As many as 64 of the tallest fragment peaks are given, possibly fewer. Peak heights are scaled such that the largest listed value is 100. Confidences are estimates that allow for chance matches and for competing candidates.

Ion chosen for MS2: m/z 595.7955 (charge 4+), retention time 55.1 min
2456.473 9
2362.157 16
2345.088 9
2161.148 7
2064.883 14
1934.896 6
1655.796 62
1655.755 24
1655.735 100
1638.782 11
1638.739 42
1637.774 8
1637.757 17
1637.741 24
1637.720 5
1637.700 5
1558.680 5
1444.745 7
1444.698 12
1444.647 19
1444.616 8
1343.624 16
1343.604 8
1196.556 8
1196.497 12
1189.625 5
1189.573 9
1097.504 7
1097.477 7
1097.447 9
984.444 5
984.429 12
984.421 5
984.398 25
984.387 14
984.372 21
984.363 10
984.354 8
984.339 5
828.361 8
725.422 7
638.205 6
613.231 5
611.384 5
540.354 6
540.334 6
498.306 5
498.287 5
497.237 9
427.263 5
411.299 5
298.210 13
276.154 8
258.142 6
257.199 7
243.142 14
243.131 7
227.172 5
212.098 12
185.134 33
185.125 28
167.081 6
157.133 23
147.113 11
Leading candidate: IAILEANPNTFVLPHHC[Trioxidation]DAEK (0.80)
Measured neutral mass: 2379.153 Da
Peak annotations:
y1	147.113
a2	157.133
b2	185.125
y2-18	258.142
y2	276.154
b3	298.210
b4	411.299
b5	540.334
b6	611.384
b7	725.422
y8	984.387
y9	1097.477
y10	1196.556
y11	1343.604
y12	1444.647
y13	1558.680
y14-18	1637.741
y14-17	1638.739
y14	1655.755

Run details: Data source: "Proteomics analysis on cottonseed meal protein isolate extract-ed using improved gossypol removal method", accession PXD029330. Species: Gossypium hirsutum. Conditions of this sample: material: cottonseed meal protein isolate; treatment: gossypol removal (phosphoric acid in ethanol). Peptides were produced with trypsin as the protease. Source instrument: TripleTOF 6600.